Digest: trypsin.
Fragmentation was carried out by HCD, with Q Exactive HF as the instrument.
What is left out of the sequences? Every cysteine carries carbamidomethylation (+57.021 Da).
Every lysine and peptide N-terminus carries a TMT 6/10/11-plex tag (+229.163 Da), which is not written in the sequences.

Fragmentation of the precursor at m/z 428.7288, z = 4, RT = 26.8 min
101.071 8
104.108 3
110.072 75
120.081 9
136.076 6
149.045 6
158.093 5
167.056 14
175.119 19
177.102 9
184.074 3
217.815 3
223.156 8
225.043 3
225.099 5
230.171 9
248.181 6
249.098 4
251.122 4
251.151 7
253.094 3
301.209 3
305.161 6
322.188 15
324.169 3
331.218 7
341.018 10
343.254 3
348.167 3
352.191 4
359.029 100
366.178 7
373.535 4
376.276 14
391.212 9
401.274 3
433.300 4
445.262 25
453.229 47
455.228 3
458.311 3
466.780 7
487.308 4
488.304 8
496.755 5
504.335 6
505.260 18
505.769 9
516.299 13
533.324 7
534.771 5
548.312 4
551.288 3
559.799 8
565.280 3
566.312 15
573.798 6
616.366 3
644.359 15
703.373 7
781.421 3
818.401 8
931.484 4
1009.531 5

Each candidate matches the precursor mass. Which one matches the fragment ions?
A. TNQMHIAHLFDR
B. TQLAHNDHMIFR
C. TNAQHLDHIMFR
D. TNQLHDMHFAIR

Option C. Matched b and y ion counts: 3 for A, 10 for B, 17 for C and 4 for D.

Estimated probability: 0.99
Assignments: 101.07 is imm Q | 110.07 is imm H | 120.08 is imm F | 158.09 is y1-NH3 | 175.12 is y1 | 223.16 is internal-HL-CO | 225.10 is internal-DH-CO | 230.17 is intact tag | 251.15 is internal-HL | 253.09 is internal-DH | 305.16 is y2-NH3 | 322.19 is y2 | 331.22 is b1 | 352.19 is y5++ | 366.18 is internal-HLD | 391.21 is b5++ | 445.26 is b2 | 453.23 is y3 | 488.30 is a3 | 496.76 is b7-NH3++ | 516.30 is b3 | 534.77 is y8++ | 565.28 is b8-NH3++ | 566.31 is y4 | 573.80 is b8++ | 616.37 is a4 | 644.36 is b4 | 703.37 is y5 | 781.42 is b5 | 818.40 is y6 | 931.48 is y7 | 1009.53 is b7